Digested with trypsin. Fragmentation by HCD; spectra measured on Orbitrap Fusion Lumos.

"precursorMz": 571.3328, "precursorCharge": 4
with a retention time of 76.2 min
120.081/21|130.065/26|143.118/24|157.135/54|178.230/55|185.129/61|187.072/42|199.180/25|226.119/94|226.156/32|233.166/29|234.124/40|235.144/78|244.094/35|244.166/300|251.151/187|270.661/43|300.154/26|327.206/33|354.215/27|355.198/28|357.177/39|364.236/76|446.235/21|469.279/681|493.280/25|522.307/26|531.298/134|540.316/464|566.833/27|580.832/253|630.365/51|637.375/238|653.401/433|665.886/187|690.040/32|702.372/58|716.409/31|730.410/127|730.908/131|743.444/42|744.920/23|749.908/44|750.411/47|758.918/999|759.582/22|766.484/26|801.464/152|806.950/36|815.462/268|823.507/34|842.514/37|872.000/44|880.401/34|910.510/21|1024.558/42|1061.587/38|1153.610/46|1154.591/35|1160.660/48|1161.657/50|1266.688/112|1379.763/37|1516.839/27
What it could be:
1. LHLEGNRLQVLGEGLLAPQPK - 99%
Molecular formula: C102H172N30O29
Calculated mass: 2281.2906 Da
Cleavages seen: 13 of 20
Neutral mass: 2281.302 Da
Order taken from the database: L1-H2, G5-Q9, P18-Q19, P20-K21
Explained peaks: y2 at 244.166 | y4 at 469.279 | y4++ at 235.144 | y5 at 540.316 | y5++ at 270.661 | y6 at 653.401 | y6++ at 327.206 | y7 at 766.484 | y8 at 823.507 | b2 at 251.151 | b3 at 364.236 | b4 at 493.280 | b9 at 1061.587 | b9++ at 531.298 | b10 at 1160.660 | b10++ at 580.832 | b11++ at 637.375 | b12++ at 665.886 | b13++ at 730.410 | b14 at 1516.839 | b14++ at 758.918 | b15++ at 815.462 | b16++ at 872.000 | y2-H2O at 226.156 | y3-H2O at 354.215 | y3-NH3 at 355.198 | b14-H2O++ at 749.908 | b14-NH3++ at 750.411 | b15-NH3++ at 806.950 | p-H2O++++ at 566.833 | internal-LA-CO at 157.135 | internal-LA at 185.129 | internal-EG at 187.072 | internal-PQ at 226.119 | internal-GEG at 244.094 | internal-LEG at 300.154 | internal-LGEG at 357.177 | b13++ iso1 at 730.908 | b10 iso1 at 1161.657